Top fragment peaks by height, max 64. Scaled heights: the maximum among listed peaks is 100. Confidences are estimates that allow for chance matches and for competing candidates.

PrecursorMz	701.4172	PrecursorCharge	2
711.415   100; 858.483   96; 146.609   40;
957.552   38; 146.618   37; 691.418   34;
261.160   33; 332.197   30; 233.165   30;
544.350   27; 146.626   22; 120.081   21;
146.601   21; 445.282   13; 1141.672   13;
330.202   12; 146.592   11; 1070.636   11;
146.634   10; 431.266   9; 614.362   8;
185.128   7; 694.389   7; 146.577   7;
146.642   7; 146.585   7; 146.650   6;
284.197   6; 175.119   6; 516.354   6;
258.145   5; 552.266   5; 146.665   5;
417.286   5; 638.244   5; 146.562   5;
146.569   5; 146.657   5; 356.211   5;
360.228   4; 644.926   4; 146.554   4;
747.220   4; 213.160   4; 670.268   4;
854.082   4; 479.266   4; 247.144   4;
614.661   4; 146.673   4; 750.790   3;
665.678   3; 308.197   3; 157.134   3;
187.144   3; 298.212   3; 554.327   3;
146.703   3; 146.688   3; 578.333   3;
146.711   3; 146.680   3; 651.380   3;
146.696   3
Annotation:
immonium F 120.08
int LA-CO 157.13
y1 175.12
int LA 185.13
int LV 213.16
a2 233.17
int VF 247.14
b2 261.16
int ALV 284.20
int LAL 298.21
int PPL 308.20
b3 332.20
y6²⁺ 356.21
int LVF 360.23
a4 417.29
int ALVF 431.27
b4 445.28
a5 516.35
b5 544.35
y5 614.36
b6 691.42
y6-NH3 694.39
y6 711.42
y7 858.48
y8 957.55
y9 1070.64
y10 1141.67
Plausible peptides:
#1 FLALVFPPLTQR (99%)
Molecular formula: C69H108N16O15 | Explained intensity: 65% | Bonds covered: 7 of 11 | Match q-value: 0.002 | Protein: GPI-anchor transamidase component GPAA1 (GPAA1, O43292) | Taxon: Homo sapiens | Neutral mass: 1400.820 Da | Residues the ladder does not order: F1-L2, P8-Q11

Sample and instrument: The sample under study is from Homo sapiens. Sample conditions: run type: fraction series; strain: SK-N-MC expressing HLA-A*02:01; material: cells; health: Ewing sarcoma; treatment: interferon gamma; dose: 100 IU/mL; time: 24 h; extract: HLA class I peptides (bb7.2 immunoprecipitation); fraction: 2. Digestion protocol: none (no protease). The spectra come from Orbitrap Fusion, and fragmentation was by HCD.